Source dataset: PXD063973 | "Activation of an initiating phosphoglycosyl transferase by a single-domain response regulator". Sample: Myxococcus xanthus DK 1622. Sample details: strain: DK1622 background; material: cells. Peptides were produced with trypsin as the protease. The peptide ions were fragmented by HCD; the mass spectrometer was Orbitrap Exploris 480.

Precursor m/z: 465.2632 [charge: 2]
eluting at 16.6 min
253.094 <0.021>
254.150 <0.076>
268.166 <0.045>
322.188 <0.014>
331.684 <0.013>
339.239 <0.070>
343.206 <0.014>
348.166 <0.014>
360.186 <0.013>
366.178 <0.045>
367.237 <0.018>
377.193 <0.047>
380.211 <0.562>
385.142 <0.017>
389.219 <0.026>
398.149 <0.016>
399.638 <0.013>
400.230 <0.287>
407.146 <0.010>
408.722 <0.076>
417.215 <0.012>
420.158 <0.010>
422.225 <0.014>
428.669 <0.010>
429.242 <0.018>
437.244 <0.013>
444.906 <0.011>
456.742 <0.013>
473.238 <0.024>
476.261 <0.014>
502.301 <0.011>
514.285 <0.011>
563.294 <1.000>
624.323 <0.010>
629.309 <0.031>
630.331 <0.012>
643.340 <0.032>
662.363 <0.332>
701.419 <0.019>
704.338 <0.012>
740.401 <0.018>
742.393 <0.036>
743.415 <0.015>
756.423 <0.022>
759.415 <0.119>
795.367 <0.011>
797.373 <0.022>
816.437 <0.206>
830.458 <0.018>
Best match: LGPVYGRPA (confidence 0.99)
PTMs: none; Elemental formula: C43H68N12O11; Error: -1.3 ppm; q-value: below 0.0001; Protein: 3-methyl-2-oxobutanoate hydroxymethyltransferase (panB, Q1DAN9); Observed mass: 928.512 Da; Order not shown by the fragments: P8-A9
Labelled peaks: 254.150 [GPV internal]; 268.166 [b3]; 331.684 [y6++]; 339.239 [a4]; 343.206 [y3]; 367.237 [b4]; 377.193 [YGR internal]; 380.211 [y7++]; 400.230 [y4]; 408.722 [y8++]; 417.215 [GPVY internal]; 476.261 [VYGR internal]; 563.294 [y5]; 662.363 [y6]; 742.393 [y7-NH3]; 743.415 [b7]; 759.415 [y7]; 816.437 [y8]